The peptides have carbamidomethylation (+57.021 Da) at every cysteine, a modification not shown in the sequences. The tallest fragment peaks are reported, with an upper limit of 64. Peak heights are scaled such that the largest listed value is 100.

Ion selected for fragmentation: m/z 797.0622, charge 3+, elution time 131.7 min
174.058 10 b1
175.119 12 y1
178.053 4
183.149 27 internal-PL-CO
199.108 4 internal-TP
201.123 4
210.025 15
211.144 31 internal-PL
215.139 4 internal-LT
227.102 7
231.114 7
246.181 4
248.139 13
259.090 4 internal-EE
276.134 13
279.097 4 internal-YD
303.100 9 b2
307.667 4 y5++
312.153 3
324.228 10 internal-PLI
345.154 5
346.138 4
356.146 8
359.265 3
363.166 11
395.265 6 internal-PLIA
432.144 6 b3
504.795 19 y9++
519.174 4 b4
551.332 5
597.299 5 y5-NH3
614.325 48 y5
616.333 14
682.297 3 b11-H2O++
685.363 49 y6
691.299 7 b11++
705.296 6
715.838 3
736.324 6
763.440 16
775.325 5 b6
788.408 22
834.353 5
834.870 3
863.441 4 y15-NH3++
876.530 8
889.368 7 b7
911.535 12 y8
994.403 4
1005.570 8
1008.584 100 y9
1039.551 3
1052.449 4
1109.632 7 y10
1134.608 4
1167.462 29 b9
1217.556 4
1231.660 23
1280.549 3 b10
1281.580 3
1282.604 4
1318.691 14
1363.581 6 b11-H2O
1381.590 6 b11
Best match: [Acetyl]-MEESKQNYDLTPLIAPNLDR
Confidence: confident
Mods: acetylation on the N-terminus
Calculated mass: 2388.1631 Da
Protein match: Eukaryotic translation initiation factor 3 subunit E (TIF3E1, Q9C5Z3)
Position in protein: 1-20
Organism: Arabidopsis thaliana
Residues whose order the peaks leave open: K5-Q6, Y8-D9, P16-D19
Looks chimeric with: QFSPEEISSMVLVK, 2+, precursor 797.41. Ions: y2 246.181, b2 276.134, y3 359.265, b3 363.166, y7 763.440, y9 1005.570, y10 1134.608, y11 1231.660, y12 1318.691

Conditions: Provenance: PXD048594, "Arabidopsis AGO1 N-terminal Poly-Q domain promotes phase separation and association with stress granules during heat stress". The specimen is from Arabidopsis thaliana. Conditions of this sample: material: seedlings, GFP immunoprecipitate. The proteins were cleaved with trypsin. Instrument of acquisition: Q Exactive Plus.